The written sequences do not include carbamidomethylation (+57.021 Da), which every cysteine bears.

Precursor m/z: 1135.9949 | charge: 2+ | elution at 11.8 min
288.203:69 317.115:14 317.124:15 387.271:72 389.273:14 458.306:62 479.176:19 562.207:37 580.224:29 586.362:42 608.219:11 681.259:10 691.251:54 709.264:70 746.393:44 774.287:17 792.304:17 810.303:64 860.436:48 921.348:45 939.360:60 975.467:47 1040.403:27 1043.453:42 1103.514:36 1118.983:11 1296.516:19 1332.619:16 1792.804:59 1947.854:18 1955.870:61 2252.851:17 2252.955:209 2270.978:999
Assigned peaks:
mz,ion
288.203,y2
387.271,y3
458.306,y4
586.362,y5
746.393,y6
860.436,y7
975.467,y8
1103.514,y9
1332.619,y11
1792.804,y15
1955.870,y16
479.176,b4
580.224,b5
709.264,b6
810.303,b7
939.360,b8
1040.403,b9
1296.516,b11
562.207,b5-H2O
691.251,b6-H2O
792.304,b7-H2O
921.348,b8-H2O
2270.978,precursor
Best candidate: DAEYTETETQQDNCQAVIR
Reliability: 99%
Chemical formula: C91H143N27O39S
Monoisotopic mass: 2269.9757 Da
Precursor mass error: -0.2 ppm
Intensity explained: 84%
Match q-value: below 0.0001
Protein's organism: Akkermansia muciniphila
Neutral mass: 2269.975 Da
Residues whose order the peaks leave open: D1-E3, I18-R19

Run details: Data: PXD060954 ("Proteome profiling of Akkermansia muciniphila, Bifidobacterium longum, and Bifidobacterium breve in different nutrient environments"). This one is from Akkermansia muciniphila ATCC BAA-835. Experimental condition: strain: ATCC BAA-835; treatment: monoculture; medium: BHI base medium; material: cell pellet; time: 24 h. Digested with trypsin. The instrument was timsTOF Pro.